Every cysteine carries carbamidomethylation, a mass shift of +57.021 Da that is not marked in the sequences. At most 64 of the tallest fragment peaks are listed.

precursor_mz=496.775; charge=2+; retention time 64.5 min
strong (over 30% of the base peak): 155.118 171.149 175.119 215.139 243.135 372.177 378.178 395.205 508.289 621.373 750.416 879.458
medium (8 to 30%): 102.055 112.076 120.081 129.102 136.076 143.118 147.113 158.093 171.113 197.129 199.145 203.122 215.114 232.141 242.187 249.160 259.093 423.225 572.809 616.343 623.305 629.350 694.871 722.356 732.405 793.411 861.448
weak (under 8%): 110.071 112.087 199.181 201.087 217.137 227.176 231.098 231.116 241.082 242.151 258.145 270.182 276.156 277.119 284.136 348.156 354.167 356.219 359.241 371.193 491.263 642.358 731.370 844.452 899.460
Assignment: IEELIYGR 99%
Chemical formula: C45H73N11O14
Theoretical neutral mass: 991.5338 Da
Protein match: 1-deoxy-D-xylulose-5-phosphate synthase (dxs, Q8R639)
Residues: 591-598
Organism: Fusobacterium nucleatum
Assignments: 175.119 = y1 | 232.141 = y2 | 395.205 = y3 | 508.289 = y4 | 621.373 = y5 | 750.416 = y6 | 879.458 = y7 | 243.135 = b2 | 372.177 = b3 | 158.093 = y1-NH3 | 215.114 = y2-NH3 | 378.178 = y3-NH3 | 491.263 = y4-NH3 | 732.405 = y6-H2O | 861.448 = y7-H2O | 354.167 = b3-H2O | 215.139 = a2 | 199.181 = internal-LI-CO | 227.176 = internal-LI | 231.098 = internal-EE-CO | 241.082 = internal-EE-H2O | 259.093 = internal-EE | 356.219 = internal-ELI | 102.055 = immonium E | 112.087 = immonium R-NH3 | 136.076 = immonium Y

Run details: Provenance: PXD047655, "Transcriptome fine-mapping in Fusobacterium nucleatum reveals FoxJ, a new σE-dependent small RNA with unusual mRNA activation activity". Species sampled: Fusobacterium nucleatum subsp. nucleatum ATCC 23726. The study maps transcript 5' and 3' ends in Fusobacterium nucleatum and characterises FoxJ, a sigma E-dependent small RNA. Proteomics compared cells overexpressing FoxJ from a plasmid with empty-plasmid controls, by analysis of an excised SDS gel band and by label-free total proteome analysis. Sample conditions: strain: ATCC 23726; material: cells; genome: NZ_CP028109.1. The digest was prepared with trypsin. Recorded with HCD fragmentation (instrument: Orbitrap Fusion).